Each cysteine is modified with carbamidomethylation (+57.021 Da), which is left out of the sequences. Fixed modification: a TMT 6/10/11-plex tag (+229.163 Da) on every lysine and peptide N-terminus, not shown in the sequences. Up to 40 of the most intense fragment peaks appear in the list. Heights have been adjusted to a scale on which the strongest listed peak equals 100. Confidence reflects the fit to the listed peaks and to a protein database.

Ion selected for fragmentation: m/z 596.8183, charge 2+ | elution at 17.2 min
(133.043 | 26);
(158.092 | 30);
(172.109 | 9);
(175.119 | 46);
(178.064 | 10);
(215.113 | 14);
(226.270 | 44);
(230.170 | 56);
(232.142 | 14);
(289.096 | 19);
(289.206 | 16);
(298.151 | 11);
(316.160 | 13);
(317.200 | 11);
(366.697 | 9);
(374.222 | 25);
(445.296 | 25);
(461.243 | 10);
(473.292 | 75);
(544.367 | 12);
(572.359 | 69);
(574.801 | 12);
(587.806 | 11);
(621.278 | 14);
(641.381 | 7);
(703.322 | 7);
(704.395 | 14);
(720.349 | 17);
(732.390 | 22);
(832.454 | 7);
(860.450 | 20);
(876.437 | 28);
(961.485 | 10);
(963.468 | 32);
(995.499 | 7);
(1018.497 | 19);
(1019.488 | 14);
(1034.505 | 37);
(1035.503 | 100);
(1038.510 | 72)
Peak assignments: b3 = 473.292; b4 = 572.359; tag ion = 230.170; y1 = 175.119; y1-NH3 = 158.092; y8 = 876.437; immonium C(cam) = 133.043; a3 = 445.296; b2 = 374.222; b5 = 732.390; b6 = 860.450; int CQ = 289.096; y6 = 720.349; a1 = 289.206; a5 = 704.395; y5 = 621.278; y2-NH3 = 215.113; y2 = 232.142; y3-NH3 = 316.160; a4 = 544.367; b1 = 317.200; precursor-H2O 2+ = 587.806; y4 = 461.243; b7 = 961.485; y6-NH3 = 703.322; a6 = 832.454
Call: SGVVCQTGR (confidence 99%)
Monoisotopic mass: 1191.6233 Da | Precursor mass error: -1.0 ppm | Matched intensity: 62% | Bond coverage: 8 of 8 | Stretches of unproven order: none

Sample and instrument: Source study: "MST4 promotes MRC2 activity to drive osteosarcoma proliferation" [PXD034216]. Source organism: Homo sapiens. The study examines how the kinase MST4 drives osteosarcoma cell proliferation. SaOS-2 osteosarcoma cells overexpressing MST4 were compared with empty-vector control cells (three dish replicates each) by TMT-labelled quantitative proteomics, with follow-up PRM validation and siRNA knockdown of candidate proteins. Sample conditions: strain: SaOS-2; material: osteosarcoma cells; tmt mix: MST4 overexpression and empty vector control, three replicates each. Peptides were produced with trypsin as the protease. MS2 spectra: HCD, acquired on Orbitrap Fusion.